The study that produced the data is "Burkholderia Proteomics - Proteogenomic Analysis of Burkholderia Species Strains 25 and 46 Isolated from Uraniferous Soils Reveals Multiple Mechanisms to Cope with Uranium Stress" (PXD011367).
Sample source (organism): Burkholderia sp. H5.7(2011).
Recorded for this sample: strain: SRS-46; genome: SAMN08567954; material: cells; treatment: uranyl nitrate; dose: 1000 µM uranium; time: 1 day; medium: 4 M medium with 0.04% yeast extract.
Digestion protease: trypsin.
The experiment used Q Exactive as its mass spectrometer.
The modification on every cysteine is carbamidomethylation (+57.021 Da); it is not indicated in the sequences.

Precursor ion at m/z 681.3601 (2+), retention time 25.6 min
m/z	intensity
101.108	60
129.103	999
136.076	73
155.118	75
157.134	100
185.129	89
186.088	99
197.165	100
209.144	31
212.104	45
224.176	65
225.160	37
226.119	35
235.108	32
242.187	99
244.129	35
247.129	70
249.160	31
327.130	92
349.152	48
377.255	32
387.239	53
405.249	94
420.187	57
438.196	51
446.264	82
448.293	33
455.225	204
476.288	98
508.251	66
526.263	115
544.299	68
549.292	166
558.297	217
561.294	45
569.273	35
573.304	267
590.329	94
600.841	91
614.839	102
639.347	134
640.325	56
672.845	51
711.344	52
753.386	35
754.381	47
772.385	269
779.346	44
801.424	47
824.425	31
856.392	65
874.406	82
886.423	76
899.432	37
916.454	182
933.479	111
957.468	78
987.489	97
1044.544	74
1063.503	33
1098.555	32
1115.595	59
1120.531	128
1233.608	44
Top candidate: KLYANPNDKALD [confident]
Mods: none; Molecular formula: C60H96N16O20; Theoretical neutral mass: 1360.6987 Da; Share of listed intensity explained: 63%; Cleavages seen: 10 of 11; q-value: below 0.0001; Neutral mass: 1360.706 Da
Ions assigned:
- 247.129: y2
- 446.264: y4
- 561.294: y5
- 772.385: y7
- 886.423: y8
- 957.468: y9
- 1120.531: y10
- 1233.608: y11
- 242.187: b2
- 405.249: b3
- 476.288: b4
- 590.329: b5
- 801.424: b7
- 916.454: b8
- 1044.544: b9
- 1115.595: b10
- 558.297: b10 2+
- 614.839: b11 2+
- 754.381: y7-H2O
- 224.176: b2-H2O
- 225.160: b2-NH3
- 387.239: b3-H2O
- 573.304: b5-NH3
- 899.432: b8-NH3
- 1098.555: b10-NH3
- 549.292: b10-H2O 2+
- 101.108: a1
- 377.255: a3
- 448.293: a4
- 672.845: precursor-NH3 2+
- 157.134: int(AL-CO)
- 185.129: int(AL)
- 186.088: int(AN)
- 212.104: int(NP)
- 235.108: int(YA)
- 244.129: int(DK)
- 327.130: int(PND)
- 349.152: int(YAN)
- 455.225: int(PNDK)
- 526.263: int(PNDKA)
- 639.347: int(PNDKAL)
- 136.076: Y immonium